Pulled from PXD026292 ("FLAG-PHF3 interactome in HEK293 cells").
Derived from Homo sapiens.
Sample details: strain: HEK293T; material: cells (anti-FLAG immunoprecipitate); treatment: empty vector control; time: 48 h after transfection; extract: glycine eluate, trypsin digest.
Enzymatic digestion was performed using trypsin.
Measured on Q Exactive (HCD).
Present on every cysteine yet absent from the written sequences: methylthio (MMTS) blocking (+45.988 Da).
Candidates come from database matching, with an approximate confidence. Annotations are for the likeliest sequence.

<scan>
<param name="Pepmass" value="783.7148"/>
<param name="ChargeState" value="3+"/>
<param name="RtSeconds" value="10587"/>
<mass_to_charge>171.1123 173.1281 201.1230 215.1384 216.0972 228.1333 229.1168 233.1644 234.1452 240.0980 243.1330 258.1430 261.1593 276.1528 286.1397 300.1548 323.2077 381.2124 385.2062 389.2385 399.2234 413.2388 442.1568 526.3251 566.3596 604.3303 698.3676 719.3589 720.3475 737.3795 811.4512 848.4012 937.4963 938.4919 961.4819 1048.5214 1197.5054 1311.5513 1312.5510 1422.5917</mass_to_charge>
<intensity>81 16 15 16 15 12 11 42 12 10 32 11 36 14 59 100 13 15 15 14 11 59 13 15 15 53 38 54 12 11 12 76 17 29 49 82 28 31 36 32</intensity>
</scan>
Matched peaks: 276.1528: y2 +EK, 389.2385: y3 +I, 604.3303: y5 +SQ, 719.3589: y6 +D, 848.4012: y7 +E, 961.4819: y8 +L, 1048.5214: y9 +S, 1197.5054: y10 +C, 1311.5513: y11 +N, 171.1123: b2 +AV, 300.1548: b3 +E, 413.2388: b4 +L, 526.3251: b5 +L, 698.3676: b7 +GD, 811.4512: b8 +I, 258.1430: y2-H2O, 1422.5917: y12-NH3, 173.1281: int SL-CO, 201.1230: int SL, 215.1384: int EL-CO, 216.0972: int SQ, 228.1333: int VQ, 229.1168: int VE, 243.1330: int EL, 286.1397: int LGD, 385.2062: int GDIV, 399.2234: int LLGD, 1312.5510: y11 iso1
Call: AVELLGDIVQNCSLEDSQIEK
Est. probability: 0.99
Modifications: only the fixed ones
Theoretical neutral mass: 2348.1240 Da
Matched intensity: 81%
Cleavages seen: 15 of 20
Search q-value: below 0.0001
Source protein: Cytochrome b-c1 complex subunit 1, mitochondrial (UQCRC1, P31930)
Residues: 143-163
Protein's organism: Homo sapiens
Precursor neutral mass: 2348.123 Da